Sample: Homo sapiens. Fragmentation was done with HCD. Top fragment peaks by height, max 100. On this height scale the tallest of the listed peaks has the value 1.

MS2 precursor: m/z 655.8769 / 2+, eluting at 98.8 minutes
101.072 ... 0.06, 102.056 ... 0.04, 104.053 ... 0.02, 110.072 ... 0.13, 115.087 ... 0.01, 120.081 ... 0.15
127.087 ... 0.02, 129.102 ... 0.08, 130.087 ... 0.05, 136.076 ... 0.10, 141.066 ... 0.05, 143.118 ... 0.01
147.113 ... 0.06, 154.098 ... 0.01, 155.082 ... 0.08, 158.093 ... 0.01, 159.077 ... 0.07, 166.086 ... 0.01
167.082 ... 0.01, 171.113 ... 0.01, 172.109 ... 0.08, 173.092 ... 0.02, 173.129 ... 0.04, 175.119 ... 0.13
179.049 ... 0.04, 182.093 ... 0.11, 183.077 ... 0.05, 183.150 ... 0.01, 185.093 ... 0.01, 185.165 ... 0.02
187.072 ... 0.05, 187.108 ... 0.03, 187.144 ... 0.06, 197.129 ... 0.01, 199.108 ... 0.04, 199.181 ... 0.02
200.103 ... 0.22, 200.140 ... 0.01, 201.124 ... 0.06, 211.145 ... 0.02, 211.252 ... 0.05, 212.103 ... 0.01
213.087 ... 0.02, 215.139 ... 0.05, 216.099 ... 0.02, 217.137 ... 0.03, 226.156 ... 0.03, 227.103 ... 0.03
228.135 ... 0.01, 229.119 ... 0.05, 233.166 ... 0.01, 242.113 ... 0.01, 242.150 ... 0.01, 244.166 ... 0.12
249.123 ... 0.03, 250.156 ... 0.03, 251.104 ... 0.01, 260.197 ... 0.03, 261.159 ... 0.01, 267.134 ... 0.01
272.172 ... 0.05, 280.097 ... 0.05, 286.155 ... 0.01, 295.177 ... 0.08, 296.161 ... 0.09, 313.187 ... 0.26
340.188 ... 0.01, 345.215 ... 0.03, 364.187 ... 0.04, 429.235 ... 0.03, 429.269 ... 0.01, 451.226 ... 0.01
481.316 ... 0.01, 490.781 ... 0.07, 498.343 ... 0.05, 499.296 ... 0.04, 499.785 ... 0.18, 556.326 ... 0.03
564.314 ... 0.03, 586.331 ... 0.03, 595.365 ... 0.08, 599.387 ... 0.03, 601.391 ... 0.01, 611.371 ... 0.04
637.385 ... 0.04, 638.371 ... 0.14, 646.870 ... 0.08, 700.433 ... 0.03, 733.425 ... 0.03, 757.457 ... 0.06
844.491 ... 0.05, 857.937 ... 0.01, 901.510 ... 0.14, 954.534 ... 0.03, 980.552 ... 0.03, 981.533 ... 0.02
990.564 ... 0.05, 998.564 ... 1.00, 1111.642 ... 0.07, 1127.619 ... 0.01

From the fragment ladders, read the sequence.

The precursor sits at m/z 655.8769 with charge 2+, so the neutral mass is 1309.739 Da.

The y series is read from the C-terminus and starts from water plus a proton (19.018):
y1 175.119: +156.101 = R
y ion 498.343: +323.224 = unidentified residues
y ion 599.387: +101.044 = T
y ion 700.433: +101.046 = T
y ion 757.457: +57.024 = G
y ion 844.491: +87.034 = S
y ion 901.510: +57.019 = G
y ion 998.564: +97.054 = P
y ion 1111.642: +113.078 = L/I
The gap from the last y ion to the whole peptide (MH+) is 199.10, which corresponds to a gap that may be A + Q (this step gives no order)

In the b series, reading runs from the N-terminus and begins at a proton (1.007):
b2 200.103: +199.096 = a gap that may be A + Q (this step gives no order)
b3 313.187: +113.084 = L/I

Partial sequence: [199.096 Da]LPGSGTT[323.224 Da]R. Mass does not tell L from I, so L stands for either.

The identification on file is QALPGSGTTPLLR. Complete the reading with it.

QA weighs 199.096, for the gap of 199.096.
PLL weighs 323.221, for the gap of 323.224.
Its calculated mass is 1309.735 Da, and the precursor gives 1309.739.

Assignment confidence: high, 99%
Fragment annotation: 998.564 -> y10+, 313.187 -> b3+, 200.103 -> b2+, 499.785 -> y10++, 901.510 -> y9+, 175.119 -> y1+, 182.093 -> b2-H2O+, 296.161 -> b3-NH3+, 646.870 -> p-H2O++, 172.109 -> a2+, 295.177 -> b3-H2O+, 155.082 -> internal-PG, 159.077 -> internal-GT, 490.781 -> y10-H2O++, 1111.642 -> y11+, 757.457 -> y7+, 101.072 -> a1+, 844.491 -> y8+, 141.066 -> internal-GT-H2O, 183.077 -> b2-NH3+, 498.343 -> y4+, 199.108 -> internal-TP, 556.326 -> y11++, 980.552 -> y10-H2O+, 700.433 -> y6+, 599.387 -> y5+, 981.533 -> y10-NH3+, 211.145 -> internal-LP, 127.087 -> internal-PG-CO, 171.113 -> internal-TP-CO, 242.113 -> internal-PGS, 183.150 -> internal-LP-CO, 158.093 -> y1-NH3+, 481.316 -> y4-NH3+